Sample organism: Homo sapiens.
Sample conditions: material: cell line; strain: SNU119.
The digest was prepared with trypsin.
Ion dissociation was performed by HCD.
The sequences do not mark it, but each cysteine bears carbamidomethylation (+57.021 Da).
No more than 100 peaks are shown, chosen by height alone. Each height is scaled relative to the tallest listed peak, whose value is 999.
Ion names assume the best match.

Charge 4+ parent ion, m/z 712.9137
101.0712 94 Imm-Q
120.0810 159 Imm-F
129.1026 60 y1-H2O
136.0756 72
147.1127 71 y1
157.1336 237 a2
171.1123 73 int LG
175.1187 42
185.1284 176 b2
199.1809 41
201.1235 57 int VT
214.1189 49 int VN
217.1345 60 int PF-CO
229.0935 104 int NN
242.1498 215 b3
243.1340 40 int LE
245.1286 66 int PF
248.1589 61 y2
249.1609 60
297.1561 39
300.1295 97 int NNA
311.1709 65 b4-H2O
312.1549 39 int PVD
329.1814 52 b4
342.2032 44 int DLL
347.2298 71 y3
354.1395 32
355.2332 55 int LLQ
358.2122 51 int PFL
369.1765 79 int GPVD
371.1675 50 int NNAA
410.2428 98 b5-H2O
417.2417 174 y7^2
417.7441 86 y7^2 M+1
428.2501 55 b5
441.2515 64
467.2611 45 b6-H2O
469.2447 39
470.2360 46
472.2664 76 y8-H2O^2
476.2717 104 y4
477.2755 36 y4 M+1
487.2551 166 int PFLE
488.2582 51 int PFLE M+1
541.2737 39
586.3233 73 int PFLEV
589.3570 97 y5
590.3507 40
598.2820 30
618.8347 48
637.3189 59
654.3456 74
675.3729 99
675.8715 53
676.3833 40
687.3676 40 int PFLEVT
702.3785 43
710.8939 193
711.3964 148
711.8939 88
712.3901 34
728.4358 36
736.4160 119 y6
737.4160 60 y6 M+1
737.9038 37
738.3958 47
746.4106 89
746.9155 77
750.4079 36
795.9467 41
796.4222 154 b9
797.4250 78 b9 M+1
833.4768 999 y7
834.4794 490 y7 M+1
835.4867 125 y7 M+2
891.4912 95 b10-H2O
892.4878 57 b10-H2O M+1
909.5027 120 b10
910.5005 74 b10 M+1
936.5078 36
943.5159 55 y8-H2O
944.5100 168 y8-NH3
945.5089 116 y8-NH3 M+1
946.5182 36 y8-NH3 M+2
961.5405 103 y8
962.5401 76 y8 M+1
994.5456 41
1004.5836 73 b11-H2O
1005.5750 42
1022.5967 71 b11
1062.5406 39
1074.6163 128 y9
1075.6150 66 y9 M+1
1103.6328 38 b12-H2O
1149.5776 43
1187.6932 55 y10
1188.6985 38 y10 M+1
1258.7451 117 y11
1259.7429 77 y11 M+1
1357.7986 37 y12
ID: ALGSVGPVDLLVNNAAVALLQPFLEVTK
Certainty: secure, 99%
Protein: L-xylulose reductase (DCXR, Q7Z4W1)
Location: 70-97
Species: Homo sapiens
Order taken from the database: A1-L2, G6-D9, V12-A16